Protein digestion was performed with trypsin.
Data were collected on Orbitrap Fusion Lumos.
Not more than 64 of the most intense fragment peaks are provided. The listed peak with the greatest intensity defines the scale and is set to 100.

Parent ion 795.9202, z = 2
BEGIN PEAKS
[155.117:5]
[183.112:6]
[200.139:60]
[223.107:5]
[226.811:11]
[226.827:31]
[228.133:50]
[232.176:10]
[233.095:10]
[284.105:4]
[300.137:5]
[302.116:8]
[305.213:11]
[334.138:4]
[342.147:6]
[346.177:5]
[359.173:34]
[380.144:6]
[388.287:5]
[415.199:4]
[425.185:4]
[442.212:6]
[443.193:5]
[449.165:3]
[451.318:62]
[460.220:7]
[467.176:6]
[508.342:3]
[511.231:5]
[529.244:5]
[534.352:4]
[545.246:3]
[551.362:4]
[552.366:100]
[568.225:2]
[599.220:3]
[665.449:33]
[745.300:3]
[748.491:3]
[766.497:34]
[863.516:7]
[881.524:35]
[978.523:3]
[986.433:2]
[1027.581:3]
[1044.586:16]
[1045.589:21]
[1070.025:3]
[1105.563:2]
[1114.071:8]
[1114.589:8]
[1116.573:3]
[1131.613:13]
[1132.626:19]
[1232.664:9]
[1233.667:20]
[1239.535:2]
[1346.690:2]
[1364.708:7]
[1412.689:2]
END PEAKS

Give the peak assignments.
451.32 [y1 +K(+304.21)], 552.37 [y2 +T], 665.45 [y3 +L], 766.50 [y4 +T], 881.52 [y5 +D], 1044.59 [y6 +Y], 1131.61 [y7 +S], 1232.66 [y8 +T], 228.13 [b2 +NL], 359.17 [b3 +M], 460.22 [b4 +T], 534.35 [y2-H2O], 748.49 [y4-H2O], 863.52 [y5-H2O], 1114.59 [y7-NH3], 1346.69 [y9-NH3], 342.15 [b3-NH3], 442.21 [b4-H2O], 443.19 [b4-NH3], 529.24 [b5-H2O], 200.14 [a2], 233.10 [internal-MT], 346.18 [internal-LMT], 380.14 [internal-YDT], 467.18 [internal-TSYD], 305.21 [whole tag]

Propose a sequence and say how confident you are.
NLMTSYDTLTK(+304.21) (0.99)

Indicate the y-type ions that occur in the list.
y1, y2, y3, y4, y5, y6, y7 and y8.

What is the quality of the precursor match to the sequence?
-2.3 ppm, based on a calculated m/z of 795.9221.